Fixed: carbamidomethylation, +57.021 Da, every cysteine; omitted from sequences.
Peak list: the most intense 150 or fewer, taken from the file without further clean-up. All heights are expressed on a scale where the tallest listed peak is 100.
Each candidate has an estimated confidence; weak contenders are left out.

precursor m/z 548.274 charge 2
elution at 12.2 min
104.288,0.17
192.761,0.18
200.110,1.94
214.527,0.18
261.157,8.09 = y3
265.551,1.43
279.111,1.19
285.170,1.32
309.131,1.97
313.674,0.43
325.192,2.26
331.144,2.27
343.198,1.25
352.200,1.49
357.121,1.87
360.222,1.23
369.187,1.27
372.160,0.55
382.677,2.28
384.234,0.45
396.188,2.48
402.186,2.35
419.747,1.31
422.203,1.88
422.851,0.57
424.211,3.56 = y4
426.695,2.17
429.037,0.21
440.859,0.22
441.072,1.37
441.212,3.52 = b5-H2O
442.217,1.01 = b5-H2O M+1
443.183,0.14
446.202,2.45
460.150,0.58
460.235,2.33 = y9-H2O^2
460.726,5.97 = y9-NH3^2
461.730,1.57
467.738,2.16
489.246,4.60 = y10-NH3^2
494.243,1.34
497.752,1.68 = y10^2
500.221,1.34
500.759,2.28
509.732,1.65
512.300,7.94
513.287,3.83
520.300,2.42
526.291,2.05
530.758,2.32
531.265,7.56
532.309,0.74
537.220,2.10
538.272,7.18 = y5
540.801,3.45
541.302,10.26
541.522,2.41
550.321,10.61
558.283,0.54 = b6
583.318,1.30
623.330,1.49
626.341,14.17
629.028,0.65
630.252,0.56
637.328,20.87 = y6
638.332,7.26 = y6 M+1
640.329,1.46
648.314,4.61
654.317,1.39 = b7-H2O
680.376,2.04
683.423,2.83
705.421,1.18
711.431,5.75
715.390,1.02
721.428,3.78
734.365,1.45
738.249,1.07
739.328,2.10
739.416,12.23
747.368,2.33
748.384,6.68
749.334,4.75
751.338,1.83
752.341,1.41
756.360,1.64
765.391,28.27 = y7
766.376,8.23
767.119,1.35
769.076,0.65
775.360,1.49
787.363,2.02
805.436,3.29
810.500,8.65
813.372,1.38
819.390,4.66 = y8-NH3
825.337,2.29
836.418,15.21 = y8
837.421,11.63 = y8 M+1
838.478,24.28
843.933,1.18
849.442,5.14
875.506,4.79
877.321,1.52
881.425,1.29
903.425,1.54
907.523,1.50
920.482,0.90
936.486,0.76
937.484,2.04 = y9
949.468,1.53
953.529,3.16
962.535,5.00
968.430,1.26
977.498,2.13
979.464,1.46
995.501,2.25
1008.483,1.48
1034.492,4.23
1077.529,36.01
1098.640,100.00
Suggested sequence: TGTAQVNYGGK
Reliability: high
Modified residues: none
Monoisotopic mass: 1094.5356 Da
Backbone bonds with an ion: 8 of 10
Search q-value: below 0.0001
Protein match: Cell division protein FtsI (Penicillin-binding protein 3) (SAMN05444388_10195, A0A1M5FTV0)
Position in protein: 513-523
Species: Flavobacterium johnsoniae

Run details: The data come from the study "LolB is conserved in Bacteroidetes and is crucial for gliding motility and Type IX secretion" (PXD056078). The biological source of the sample is Flavobacterium johnsoniae. The proteins had been digested by trypsin. The mass spectrometer was timsTOF Pro.